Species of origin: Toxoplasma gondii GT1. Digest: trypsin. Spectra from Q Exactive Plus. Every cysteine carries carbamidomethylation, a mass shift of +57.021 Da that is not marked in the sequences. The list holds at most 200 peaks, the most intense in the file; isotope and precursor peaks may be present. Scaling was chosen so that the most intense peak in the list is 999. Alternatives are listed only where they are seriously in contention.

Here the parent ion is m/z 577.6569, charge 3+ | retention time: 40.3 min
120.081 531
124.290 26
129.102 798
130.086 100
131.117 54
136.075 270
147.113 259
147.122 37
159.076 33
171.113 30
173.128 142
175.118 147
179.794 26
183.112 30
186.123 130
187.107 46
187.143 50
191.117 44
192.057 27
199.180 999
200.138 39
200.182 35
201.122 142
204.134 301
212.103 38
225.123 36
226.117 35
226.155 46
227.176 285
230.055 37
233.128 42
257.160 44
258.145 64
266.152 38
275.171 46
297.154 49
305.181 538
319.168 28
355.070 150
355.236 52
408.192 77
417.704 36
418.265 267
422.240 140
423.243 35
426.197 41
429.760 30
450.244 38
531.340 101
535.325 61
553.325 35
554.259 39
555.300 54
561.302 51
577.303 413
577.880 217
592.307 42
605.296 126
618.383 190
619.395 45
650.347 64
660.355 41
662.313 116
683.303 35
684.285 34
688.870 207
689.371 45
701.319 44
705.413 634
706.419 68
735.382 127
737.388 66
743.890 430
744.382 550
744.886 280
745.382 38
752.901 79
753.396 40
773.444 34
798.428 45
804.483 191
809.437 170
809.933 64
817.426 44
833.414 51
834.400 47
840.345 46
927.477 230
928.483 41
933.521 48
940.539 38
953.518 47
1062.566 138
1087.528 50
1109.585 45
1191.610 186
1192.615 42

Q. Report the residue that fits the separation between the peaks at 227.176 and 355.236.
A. gap=128.060; residue=glutamine (Q); residue mass=128.059

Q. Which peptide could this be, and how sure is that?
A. {"ILQGKEEEVSSLLTGK": "99%"}

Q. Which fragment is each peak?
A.
- 129.102: y1-H2O+
- 130.086: y1-NH3+
- 147.113: y1+
- 159.076: TG internal
- 186.123: y2-H2O+
- 187.107: y2-NH3+
- 199.180: a2+
- 200.182: a2+ isotope
- 201.122: y4-NH3++
- 204.134: y2+
- 227.176: b2+
- 258.145: KE internal
- 305.181: y3+
- 355.236: b3+
- 418.265: y4+
- 618.383: y6+
- 660.355: y12++
- 688.870: y13++
- 689.371: y13++ isotope
- 705.413: y7+
- 706.419: y7+ isotope
- 743.890: y14-H2O++
- 744.382: y14-NH3++
- 744.886: y14-NH3++ isotope
- 745.382: y14-NH3++ 2nd isotope
- 752.901: y14++
- 753.396: y14++ isotope
- 798.428: b7+
- 804.483: y8+
- 809.437: y15++
- 809.933: y15++ isotope
- 927.477: b8+
- 928.483: b8+ isotope
- 933.521: y9+
- 1062.566: y10+
- 1191.610: y11+
- 1192.615: y11+ isotope